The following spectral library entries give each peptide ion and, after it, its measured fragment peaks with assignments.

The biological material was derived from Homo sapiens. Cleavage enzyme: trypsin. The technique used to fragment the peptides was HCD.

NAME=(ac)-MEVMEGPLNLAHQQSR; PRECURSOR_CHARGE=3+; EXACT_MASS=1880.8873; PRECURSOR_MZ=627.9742
# Product m/z  relative abundance  Annotation
120.082  40
146.064  40  a(1)
155.083  9  internal-GP
155.119  11
174.060  84  b(1)
175.120  16  y(1)
183.114  14
186.092  11
201.125  16
249.125  38
255.021  11
261.092  11  internal-ME
266.115  9
273.031  10
277.120  23
284.011  13
303.103  100  b(2)
325.189  12  internal-PLN
374.177  18  a(3)
390.213  13  y(3)
402.172  45  b(3)
406.164  9
435.275  17
477.253  12  y(8)^2
496.998  15
518.272  31  y(4)
550.303  11
582.322  24  y(10)^2
602.320  12  y(11)-NH3^2
610.833  59  y(11)^2
655.332  65  y(5)
666.348  17  y(12)-H2O^2
675.352  14  y(12)^2
726.369  84  y(6)
735.383  21
740.874  20  y(13)^2
839.454  34  y(7)
848.469  14
953.497  35  y(8)
977.510  21
How sure: almost certain, 99%

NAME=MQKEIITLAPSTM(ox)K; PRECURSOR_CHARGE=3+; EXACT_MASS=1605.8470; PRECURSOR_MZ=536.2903
# Product m/z  relative abundance  Annotation
129.103  15  y(1)-H2O
136.075  7
147.113  8  y(1)
167.056  12
175.119  6
187.144  19  internal-IT-CO
199.180  6
215.139  15  internal-IT
239.096  8
251.167  18
260.106  10  b(2)
281.051  7
290.144  40  y(5)^2
294.149  8  y(2)
299.062  100
344.976  8
358.213  9
359.026  12
395.196  8  y(3)
415.037  26
418.231  8  y(4)-CH4SO
482.225  13  y(4)
497.277  7
503.108  9
515.282  59  y(5)-CH4SO
517.244  8  b(4)
529.609  8
561.270  8  y(5)-H2O
579.280  99  y(5)
586.316  18  y(6)-CH4SO
630.328  17  b(5)
650.319  36  y(6)
731.376  11
743.404  11
763.401  13  y(7)
800.451  9  y(8)-CH4SO
826.454  12  b(7)-H2O
844.459  18  b(7)
864.449  12  y(8)
915.495  7
How sure: almost certain, 99%

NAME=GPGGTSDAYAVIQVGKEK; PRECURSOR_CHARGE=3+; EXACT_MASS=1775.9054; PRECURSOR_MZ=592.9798
# Product m/z  relative abundance  Annotation
127.087  86  a(2)
129.103  18  y(1)-H2O
136.076  46  imm(Y)
155.082  46  b(2)
186.124  12  internal-GK
212.104  19  b(3)
242.151  14  internal-IQ
258.145  11  y(2)-H2O
269.125  14  b(4)
276.156  14  y(2)
352.163  14  b(5)-H2O
355.072  33
401.247  17  y(7)^2
461.274  57  y(4)
560.343  65  y(5)
573.972  27  y(17)^3
586.974  20  parent-H2O^3
607.251  11
625.260  18  b(8)-H2O
643.270  16  b(8)
670.390  16  y(6)-H2O
671.377  49  y(6)-NH3
688.401  69  y(6)
704.381  24  y(13)^2
754.905  11  y(14)^2
755.403  12  y(14)^2 13C
783.407  18
788.326  17  b(9)-H2O
801.484  100  y(7)
802.918  27  y(16)-H2O^2
803.404  15
806.333  14  b(9)
811.925  89  y(16)^2
859.359  29  b(10)-H2O
877.370  31  b(10)
900.554  55  y(8)
958.429  20  b(11)-H2O
971.591  57  y(9)
976.442  20  b(11)
1134.660  26  y(10)
How sure: almost certain, 98%

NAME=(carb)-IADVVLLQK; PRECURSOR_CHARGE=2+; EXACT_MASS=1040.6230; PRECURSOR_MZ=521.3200
# Product m/z  relative abundance  Annotation
84.081  7  imm(K-NH3)
86.097  60  imm(L/I)
91.058  11
115.087  3
120.081  45
129.103  100  a(1)
147.113  7  y(1)
149.044  3
157.097  67  b(1)
157.134  7
167.055  16
169.052  3
185.129  6
213.160  3  internal-VL
223.064  3
227.176  3  internal-LL
228.135  7  b(2)
242.150  3  internal-LQ
257.160  8  y(2)-H2O
258.145  8  y(2)-NH3
261.160  4
267.150  3
275.172  9  y(2)
286.139  9  internal-ADV
299.061  25
300.155  7
301.060  32
304.165  35
314.169  8  internal-DVV
343.161  10  b(3)
346.976  3
388.256  14  y(3)
418.992  3
427.255  4  internal-DVVL
442.230  3  b(4)
498.292  3
501.338  8  y(4)
600.405  8  y(5)
814.497  7  y(7)
885.533  8  y(8)
How sure: almost certain, 99%